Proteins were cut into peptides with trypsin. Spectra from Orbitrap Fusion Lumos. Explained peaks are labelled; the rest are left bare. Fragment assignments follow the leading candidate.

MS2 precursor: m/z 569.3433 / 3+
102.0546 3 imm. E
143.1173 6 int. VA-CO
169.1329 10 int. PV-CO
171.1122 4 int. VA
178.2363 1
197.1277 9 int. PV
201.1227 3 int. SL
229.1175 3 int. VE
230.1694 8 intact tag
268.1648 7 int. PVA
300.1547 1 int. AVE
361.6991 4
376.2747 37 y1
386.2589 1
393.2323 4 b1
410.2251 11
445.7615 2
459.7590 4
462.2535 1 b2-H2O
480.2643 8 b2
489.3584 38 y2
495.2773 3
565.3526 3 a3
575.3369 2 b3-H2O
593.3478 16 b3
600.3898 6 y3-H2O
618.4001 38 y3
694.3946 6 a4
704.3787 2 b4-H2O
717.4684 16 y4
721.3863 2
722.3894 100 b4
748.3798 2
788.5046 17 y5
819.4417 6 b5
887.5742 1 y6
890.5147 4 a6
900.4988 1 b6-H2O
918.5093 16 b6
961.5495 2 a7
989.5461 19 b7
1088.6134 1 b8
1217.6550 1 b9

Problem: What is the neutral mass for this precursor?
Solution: (m/z − 1.00728) × 3 = 1705.008 Da.

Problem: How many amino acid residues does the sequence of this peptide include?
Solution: 11 residues.

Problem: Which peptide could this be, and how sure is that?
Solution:
  [+229.1629]-YSLEPVAVELK[+229.1629] (very strong)

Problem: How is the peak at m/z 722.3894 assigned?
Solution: The signal at m/z 722.3894 is annotated b4: the first 4 residues (YSLE), charge 1+.

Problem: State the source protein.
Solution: Phosphoglycerate kinase (PGK1, A0ABI7VS88), residues 76 to 86.